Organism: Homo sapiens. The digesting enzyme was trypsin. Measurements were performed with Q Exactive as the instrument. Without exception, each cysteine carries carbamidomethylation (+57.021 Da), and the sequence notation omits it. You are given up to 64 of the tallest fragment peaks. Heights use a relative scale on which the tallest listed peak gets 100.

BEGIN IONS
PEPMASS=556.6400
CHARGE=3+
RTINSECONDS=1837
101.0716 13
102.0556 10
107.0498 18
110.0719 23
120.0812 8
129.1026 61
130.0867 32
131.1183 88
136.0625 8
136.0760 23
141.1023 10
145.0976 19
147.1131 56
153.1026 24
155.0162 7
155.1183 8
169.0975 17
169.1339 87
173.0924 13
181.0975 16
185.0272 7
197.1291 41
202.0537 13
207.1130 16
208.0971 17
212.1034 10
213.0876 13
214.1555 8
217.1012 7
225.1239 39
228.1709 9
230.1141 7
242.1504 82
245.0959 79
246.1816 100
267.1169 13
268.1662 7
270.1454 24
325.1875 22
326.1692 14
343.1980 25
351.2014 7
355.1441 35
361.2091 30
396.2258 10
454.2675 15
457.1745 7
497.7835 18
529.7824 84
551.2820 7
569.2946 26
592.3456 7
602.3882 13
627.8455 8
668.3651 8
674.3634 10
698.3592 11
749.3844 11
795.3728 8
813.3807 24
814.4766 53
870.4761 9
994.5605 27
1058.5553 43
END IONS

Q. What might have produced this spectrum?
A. LQTAPVPM[Oxidation]PDLKN[Deamidated]VK, 0.95

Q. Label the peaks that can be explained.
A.
101.0716,Q immonium
129.1026,y1-18
130.0867,y1-17
141.1023,AP-28 internal
145.0976,TA-28 internal
147.1131,y1
169.0975,AP internal
169.1339,PV-28 internal
173.0924,TA internal
197.1291,PV internal
212.1034,QT-18 internal
213.0876,PD internal
214.1555,a2
217.1012,PM[Oxidation]-28 internal
225.1239,b2-17
228.1709,y2-18
230.1141,QT internal
242.1504,b2
245.0959,PM[Oxidation] internal
246.1816,y2
268.1662,APV internal
270.1454,TAP internal
325.1875,b3-18
326.1692,b3-17
343.1980,b3
361.2091,y3
396.2258,b4-18
454.2675,PDLK internal
457.1745,PM[Oxidation]PD internal
497.7835,y9-64(2+)
529.7824,y9(2+)
569.2946,PDLKN[Deamidated] internal
592.3456,b6-18
602.3882,y5
627.8455,y11(2+)
668.3651,PDLKN[Deamidated]V internal
698.3592,PM[Oxidation]PDLK internal
994.5605,y9-64
1058.5553,y9

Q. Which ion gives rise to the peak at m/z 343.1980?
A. m/z 343.1980 = b3; the first 3 residues (LQT), charge 1+.